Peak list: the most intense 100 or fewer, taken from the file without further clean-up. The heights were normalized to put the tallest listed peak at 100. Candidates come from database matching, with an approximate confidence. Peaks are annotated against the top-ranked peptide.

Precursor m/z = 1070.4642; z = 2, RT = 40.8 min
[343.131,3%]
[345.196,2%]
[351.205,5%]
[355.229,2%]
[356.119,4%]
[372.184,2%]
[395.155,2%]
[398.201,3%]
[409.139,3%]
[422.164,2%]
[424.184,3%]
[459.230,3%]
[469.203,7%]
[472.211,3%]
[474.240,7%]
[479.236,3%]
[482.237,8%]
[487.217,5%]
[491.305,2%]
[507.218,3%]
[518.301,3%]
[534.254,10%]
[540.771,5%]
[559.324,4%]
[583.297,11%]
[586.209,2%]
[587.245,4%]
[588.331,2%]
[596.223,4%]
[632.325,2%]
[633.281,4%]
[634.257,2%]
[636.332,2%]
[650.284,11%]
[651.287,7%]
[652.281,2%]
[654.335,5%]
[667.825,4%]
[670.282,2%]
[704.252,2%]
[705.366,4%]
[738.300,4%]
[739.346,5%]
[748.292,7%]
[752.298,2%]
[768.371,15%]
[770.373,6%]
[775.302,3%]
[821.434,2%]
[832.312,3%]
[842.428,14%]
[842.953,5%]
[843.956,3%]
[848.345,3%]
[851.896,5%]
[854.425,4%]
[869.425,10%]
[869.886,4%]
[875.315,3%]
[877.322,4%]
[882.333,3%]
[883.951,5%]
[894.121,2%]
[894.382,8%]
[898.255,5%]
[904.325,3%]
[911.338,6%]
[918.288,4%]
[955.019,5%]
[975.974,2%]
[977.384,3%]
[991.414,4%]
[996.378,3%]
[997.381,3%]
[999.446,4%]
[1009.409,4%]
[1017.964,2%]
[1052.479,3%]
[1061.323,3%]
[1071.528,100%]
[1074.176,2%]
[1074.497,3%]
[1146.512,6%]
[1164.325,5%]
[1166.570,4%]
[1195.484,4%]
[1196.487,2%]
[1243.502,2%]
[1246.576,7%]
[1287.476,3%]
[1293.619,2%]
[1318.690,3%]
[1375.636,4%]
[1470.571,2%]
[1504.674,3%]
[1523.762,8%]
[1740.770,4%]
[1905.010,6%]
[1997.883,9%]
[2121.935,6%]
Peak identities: y3 351.21 | y4 482.24 | y5 583.30 | y6 654.34 | y7 768.37 | y8 869.43 | y11 1246.58 | y12 1375.64 | b4 372.18 | b5 487.22 | b6 650.28 | y6-H2O 636.33 | b5-H2O 469.20 | b7-NH3 748.29 | b8-NH3 877.32 | b9-H2O 977.38 | b6 iso1 651.29
Proposed peptide: GSNLDYDETFETNATMFGK (prob. 99%)
Theoretical neutral mass: 2138.9103 Da
Precursor error: +1.7 ppm
Matched intensity: 22%
Backbone bonds with an ion: 11 of 18
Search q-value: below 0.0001
Neutral mass: 2138.914 Da
Stretches of unproven order: G1-L4, T9-E11, F17-K19

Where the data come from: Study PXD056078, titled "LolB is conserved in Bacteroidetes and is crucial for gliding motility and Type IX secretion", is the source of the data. The sample material stems from Flavobacterium johnsoniae. The enzyme used for digestion was trypsin. Mass spectrometer: timsTOF Pro.